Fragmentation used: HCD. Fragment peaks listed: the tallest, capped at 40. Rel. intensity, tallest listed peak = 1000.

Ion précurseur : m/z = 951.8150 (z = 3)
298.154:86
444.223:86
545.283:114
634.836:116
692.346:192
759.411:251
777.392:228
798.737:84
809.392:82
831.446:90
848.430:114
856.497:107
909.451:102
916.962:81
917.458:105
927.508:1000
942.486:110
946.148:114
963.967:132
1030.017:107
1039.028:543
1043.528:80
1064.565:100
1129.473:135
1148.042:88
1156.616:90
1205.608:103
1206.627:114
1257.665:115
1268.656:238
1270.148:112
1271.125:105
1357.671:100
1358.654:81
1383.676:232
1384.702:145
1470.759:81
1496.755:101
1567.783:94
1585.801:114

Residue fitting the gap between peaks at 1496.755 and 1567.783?
The gap amounts to 71.028; the matching residue is alanine (A) at residue mass 71.037.

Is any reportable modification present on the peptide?
Yep: deamidation on N13 and carbamidomethylation on C21.

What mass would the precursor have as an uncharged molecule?
The value is 2852.423 Da, the product of (m/z − 1.00728) and 3.

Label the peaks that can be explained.
298.154 (b2-NH3+) | 444.223 (b3+) | 634.836 (y11++) | 692.346 (y12++) | 759.411 (y6+) | 777.392 (b6+) | 848.430 (y15++) | 916.962 (y16++) | 917.458 (y16++ 13C) | 927.508 (y8+) | 946.148 (prec-NH3+++) | 963.967 (b16++) | 1030.017 (y18-H2O++) | 1039.028 (y18++) | 1064.565 (y9+) | 1205.608 (y21++) | 1268.656 (y11+) | 1270.148 (y22++) | 1357.671 (b11+) | 1383.676 (y12+) | 1470.759 (b12+) | 1496.755 (y13+) | 1567.783 (y14+) | 1585.801 (b13+)

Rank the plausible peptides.
KWEFSVPFHQALN(+0.98)GFHPAPLC(+57.02)TIR 0.99

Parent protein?
Damage-control phosphatase ARMT1 (ARMT1, Q9H993), residues 378 to 401.

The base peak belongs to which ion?
Ion y8+ is the peak at m/z 927.508: the last 8 residues (PAPLCTIR), charge 1+.

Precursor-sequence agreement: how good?
Against the calculated m/z of 951.8146, the error is +0.4 ppm.

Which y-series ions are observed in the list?
y6, y8, y9, y11, y12, y13, y14, y15, y16, y18, y21 and y22.